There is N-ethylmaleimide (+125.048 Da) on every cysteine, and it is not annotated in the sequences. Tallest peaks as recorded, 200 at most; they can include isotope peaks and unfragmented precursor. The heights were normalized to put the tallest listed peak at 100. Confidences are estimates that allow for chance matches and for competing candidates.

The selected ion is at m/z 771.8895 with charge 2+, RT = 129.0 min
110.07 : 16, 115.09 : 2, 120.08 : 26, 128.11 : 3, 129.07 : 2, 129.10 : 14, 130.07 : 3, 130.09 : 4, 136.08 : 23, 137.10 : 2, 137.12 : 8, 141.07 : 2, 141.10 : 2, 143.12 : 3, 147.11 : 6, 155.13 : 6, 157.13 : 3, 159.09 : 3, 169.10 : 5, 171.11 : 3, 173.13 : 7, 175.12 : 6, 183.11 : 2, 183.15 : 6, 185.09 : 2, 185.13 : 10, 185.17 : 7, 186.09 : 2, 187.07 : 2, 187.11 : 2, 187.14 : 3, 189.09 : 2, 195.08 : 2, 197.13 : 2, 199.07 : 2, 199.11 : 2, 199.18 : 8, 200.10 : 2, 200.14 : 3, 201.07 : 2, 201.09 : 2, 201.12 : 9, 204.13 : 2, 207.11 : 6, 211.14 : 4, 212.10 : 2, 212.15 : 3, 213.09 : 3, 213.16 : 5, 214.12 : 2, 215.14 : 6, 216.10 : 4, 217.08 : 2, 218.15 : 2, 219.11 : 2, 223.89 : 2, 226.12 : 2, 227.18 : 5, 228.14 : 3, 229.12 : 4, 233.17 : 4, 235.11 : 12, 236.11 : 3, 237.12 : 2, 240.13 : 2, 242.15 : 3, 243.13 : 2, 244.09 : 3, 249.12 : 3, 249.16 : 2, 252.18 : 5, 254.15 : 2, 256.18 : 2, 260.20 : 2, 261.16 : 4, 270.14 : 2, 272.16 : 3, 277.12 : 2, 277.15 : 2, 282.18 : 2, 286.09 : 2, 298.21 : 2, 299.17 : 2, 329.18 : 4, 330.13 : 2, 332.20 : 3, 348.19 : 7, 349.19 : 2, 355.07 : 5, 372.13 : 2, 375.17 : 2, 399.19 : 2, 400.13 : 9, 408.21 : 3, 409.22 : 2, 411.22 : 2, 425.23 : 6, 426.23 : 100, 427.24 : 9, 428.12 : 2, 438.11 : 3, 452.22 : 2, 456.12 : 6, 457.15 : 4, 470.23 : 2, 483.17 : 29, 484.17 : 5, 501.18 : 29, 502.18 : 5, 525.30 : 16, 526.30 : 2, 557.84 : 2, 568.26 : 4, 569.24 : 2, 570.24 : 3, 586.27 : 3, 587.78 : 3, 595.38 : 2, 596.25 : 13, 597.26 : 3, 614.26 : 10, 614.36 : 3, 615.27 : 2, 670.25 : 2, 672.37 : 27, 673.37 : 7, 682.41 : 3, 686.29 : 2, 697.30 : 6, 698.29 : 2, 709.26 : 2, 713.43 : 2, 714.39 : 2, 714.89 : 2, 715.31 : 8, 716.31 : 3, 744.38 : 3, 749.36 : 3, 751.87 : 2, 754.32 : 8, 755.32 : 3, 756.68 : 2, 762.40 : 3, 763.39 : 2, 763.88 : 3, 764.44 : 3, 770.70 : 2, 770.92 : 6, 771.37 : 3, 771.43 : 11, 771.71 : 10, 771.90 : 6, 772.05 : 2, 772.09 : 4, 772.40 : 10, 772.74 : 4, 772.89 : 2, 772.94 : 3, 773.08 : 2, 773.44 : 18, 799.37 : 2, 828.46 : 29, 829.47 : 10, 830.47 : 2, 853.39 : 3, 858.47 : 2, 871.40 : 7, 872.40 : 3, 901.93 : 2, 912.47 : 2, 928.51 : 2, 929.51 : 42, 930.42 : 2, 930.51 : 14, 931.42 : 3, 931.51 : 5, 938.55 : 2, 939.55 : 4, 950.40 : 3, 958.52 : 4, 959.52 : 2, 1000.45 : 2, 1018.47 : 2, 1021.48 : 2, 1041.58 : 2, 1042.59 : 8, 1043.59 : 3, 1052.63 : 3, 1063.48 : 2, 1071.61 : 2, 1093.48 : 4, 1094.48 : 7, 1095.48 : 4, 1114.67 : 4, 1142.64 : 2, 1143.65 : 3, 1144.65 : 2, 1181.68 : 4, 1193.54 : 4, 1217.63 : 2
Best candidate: CGNTLTGVFVPGSR(+10), 0.99
Calculated monoisotopic mass: 1541.7536 Da
Error: +7.0 ppm
Share of listed intensity explained: 48%
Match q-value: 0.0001
Precursor neutral mass: 1541.764 Da
Residues the ladder does not order: C1-G2, G7-V8
Ions assigned: 185.13 -> y1 | 272.16 -> y2 | 329.18 -> y3 | 426.23 -> y4 | 525.30 -> y5 | 672.37 -> y6 | 828.46 -> y8 | 929.51 -> y9 | 1042.59 -> y10 | 1143.65 -> y11 | 286.09 -> b2 | 400.13 -> b3 | 501.18 -> b4 | 614.26 -> b5 | 715.31 -> b6 | 871.40 -> b8 | 1018.47 -> b9 | 254.15 -> y2-H2O | 483.17 -> b4-H2O | 596.25 -> b5-H2O | 697.30 -> b6-H2O | 754.32 -> b7-H2O | 853.39 -> b8-H2O | 1000.45 -> b9-H2O | 201.07 -> a1 | 372.13 -> a3 | 586.27 -> a5 | 187.14 -> internal-TL-CO | 197.13 -> internal-VP | 215.14 -> internal-TL | 216.10 -> internal-NT | 120.08 -> imm. F | 427.24 -> y4 isotope | 484.17 -> b4-H2O isotope | 502.18 -> b4 isotope | 526.30 -> y5 isotope | 597.26 -> b5-H2O isotope | 615.27 -> b5 isotope | 673.37 -> y6 isotope | 716.31 -> b6 isotope | 755.32 -> b7-H2O isotope | 829.47 -> y8 isotope | 830.47 -> y8 2nd isotope | 872.40 -> b8 isotope | 930.51 -> y9 isotope | 931.51 -> y9 2nd isotope | 1043.59 -> y10 isotope | 1144.65 -> y11 isotope

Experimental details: Taxon: Drosophila melanogaster. Enzyme used for proteolysis: trypsin. Fragmentation was carried out by HCD, with Q Exactive Plus as the instrument.